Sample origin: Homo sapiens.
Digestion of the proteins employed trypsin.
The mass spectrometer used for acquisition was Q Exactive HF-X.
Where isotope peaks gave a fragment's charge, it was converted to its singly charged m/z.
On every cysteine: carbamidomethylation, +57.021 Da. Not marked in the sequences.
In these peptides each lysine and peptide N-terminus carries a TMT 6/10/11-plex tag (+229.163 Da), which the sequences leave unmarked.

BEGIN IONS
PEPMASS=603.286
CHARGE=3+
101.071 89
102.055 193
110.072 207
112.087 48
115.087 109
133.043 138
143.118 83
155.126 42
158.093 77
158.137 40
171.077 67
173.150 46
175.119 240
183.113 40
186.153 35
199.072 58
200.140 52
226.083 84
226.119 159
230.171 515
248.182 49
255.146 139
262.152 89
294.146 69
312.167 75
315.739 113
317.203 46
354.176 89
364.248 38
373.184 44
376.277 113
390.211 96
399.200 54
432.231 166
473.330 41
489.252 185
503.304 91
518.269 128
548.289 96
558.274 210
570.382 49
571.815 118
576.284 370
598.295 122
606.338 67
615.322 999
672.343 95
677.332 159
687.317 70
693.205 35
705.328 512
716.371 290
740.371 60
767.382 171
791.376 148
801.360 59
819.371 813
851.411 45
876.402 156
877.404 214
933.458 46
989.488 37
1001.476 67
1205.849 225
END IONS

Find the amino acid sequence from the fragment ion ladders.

Taking the precursor at m/z 603.286 with its charge of 3+, we get a neutral mass of 1806.836 Da.

y series, read from the C-terminus, starting from water plus a proton (19.018):
y1 175.119: +156.101 = R
y2 262.152: +87.033 = S
y3 390.211: +128.059 = Q
y4 518.269: +128.058 = Q
y5 615.322: +97.053 = P
y6 716.371: +101.049 = T
y7 876.402: +160.031 = C(+57.02)
y8 989.488: +113.086 = L/I
Interval from the last y ion to the full peptide (MH+): 818.36 = an open gap

Start at 1.007 (a proton) and follow the b series from the N-terminus:
b1 317.203: +316.196 = S with the terminal +229.16
b2 432.231: +115.028 = D
b3 489.252: +57.021 = G
b4 576.284: +87.032 = S
b5 705.328: +129.044 = E
b6 819.371: +114.043 = N

Peptide: SDGSENLCTPQQSR | calculated mass: 1806.837 Da. These steps cannot tell L from I.

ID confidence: very strong
Ion assignments: y1+ = 175.119, y2+ = 262.152, y3+ = 390.211, y4+ = 518.269, y5+ = 615.322, y6+ = 716.371, y7+ = 876.402, y8+ = 989.488, b1+ = 317.203, b2+ = 432.231, b3+ = 489.252, b4+ = 576.284, b5+ = 705.328, b6+ = 819.371, y1-NH3+ = 158.093, y3-NH3+ = 373.184, y5-NH3+ = 598.295, b4-H2O+ = 558.274, b5-H2O+ = 687.317, b6-H2O+ = 801.360, a4+ = 548.289, a5+ = 677.332, a6+ = 791.376, int PQ = 226.119, int PQQ = 354.176, imm(Q) = 101.071, imm(E) = 102.055, imm(R-NH3) = 112.087, imm(C(cam)) = 133.043, whole tag = 230.171